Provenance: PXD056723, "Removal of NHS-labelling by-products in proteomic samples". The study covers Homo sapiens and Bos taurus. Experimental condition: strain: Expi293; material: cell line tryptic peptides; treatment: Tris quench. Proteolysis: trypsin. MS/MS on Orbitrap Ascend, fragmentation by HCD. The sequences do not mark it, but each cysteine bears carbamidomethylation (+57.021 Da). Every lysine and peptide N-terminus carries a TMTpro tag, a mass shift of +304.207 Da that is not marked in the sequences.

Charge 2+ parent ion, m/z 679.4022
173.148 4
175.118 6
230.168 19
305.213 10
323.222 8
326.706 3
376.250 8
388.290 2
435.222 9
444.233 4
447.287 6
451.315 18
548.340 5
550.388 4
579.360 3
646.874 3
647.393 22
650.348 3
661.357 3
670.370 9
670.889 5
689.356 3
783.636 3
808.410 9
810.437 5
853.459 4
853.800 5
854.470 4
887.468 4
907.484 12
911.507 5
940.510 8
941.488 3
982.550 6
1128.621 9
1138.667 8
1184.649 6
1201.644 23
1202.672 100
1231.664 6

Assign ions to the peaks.
451.315 (y1), 550.388 (y2), 911.507 (y5), 982.550 (y6), 376.250 (b1), 447.287 (b2), 548.340 (b3), 808.410 (b5), 907.484 (b6), 661.357 (b4-H2O), 670.889 (p-NH3^2+), 305.213 (whole tag)

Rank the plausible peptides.
AATMEVK, probability 98%